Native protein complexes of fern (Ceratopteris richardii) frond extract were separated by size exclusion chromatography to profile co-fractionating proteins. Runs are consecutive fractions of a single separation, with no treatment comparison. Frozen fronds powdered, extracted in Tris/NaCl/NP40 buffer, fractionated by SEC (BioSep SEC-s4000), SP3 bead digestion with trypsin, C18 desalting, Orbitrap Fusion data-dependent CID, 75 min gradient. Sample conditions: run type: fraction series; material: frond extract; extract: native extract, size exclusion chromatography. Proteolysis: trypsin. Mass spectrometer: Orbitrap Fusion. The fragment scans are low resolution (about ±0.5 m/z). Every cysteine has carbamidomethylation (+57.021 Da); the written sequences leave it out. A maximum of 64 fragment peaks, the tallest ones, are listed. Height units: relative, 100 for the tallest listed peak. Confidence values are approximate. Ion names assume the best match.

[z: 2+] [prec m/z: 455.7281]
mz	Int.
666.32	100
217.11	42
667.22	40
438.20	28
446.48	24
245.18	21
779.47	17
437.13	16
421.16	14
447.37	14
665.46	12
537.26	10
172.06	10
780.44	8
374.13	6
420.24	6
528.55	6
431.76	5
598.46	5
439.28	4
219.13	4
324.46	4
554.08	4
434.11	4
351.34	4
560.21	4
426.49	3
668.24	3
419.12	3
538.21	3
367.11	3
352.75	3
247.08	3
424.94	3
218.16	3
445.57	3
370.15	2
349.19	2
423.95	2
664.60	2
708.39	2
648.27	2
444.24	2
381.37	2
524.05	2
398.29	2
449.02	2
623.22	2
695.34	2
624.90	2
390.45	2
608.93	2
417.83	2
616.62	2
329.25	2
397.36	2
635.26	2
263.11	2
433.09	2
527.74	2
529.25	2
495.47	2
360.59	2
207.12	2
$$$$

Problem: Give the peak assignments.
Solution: 217.11 [a2], 245.18 [b2], 351.34 [y3], 374.13 [b3], 537.26 [y4], 538.21 [y4 isotope], 560.21 [b4], 648.27 [y5-H2O], 666.32 [y5], 667.22 [y5 isotope], 779.47 [y6], 780.44 [y6 isotope]

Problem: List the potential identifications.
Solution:
1. MIEWFGK 90%

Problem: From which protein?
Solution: Dienelactone hydrolase domain-containing protein (KP509_04G083800, A0A8T2UZ14), residues 258 to 264.

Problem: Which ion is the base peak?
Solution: The peak at m/z 666.32 comes from y5, that is, the last 5 residues (EWFGK), charge 1+.

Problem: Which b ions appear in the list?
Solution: b2, b3 and b4.

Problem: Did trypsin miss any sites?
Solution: No, none.